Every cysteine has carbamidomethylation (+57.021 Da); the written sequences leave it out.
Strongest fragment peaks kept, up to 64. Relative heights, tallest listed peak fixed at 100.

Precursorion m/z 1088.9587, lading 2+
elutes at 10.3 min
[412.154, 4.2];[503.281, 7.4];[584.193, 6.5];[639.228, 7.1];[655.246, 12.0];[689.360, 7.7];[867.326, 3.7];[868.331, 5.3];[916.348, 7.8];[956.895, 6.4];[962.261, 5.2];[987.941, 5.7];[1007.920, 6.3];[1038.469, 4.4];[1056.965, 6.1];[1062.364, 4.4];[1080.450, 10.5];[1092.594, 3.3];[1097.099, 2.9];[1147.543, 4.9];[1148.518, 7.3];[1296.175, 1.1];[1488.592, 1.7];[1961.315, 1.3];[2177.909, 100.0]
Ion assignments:
503.281	y(4)
689.360	y(5)
1147.543	y(9)
956.895	y(16) 2+
412.154	b(3)
584.193	b(5)
655.246	b(6)
867.326	b(8)
1056.965	precursor-CH4SO 2+
1080.450	precursor-NH3 2+
Rank 1: YTM(+15.99)GDAPDYDQSQWLNEK
Posterior probability: 90%
Other contenders: none in contention
Formula: C94H133N23O35S | Explained intensity: 30% | Protein match: Glutathione S-transferase Mu 7 (Gstm7, Q80W21) | Species: Mus musculus | Neutral mass: 2175.903 Da | Order not fixed by the main ion series: Y1-T2, G4-D5, P7-D8, D10-Q13, L15-K18

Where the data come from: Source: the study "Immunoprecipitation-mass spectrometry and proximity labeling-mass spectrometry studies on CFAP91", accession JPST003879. Biological source: Mus musculus. The study asks which proteins interact with or lie close to the radial spoke 3 protein CFAP91 in mouse testis and sperm. Testis lysates from wild-type mice and from Cfap91 knockout mice rescued with a CFAP91-BioID2-3xFLAG transgene were immunoprecipitated with anti-FLAG. Sperm from the same genotypes were biotin-labelled and streptavidin pull-downs were analysed by LC-MS/MS. Recorded for this sample: method: nanoLC-MS/MS, timsTOF Pro. The peptides come from proteins digested with trypsin.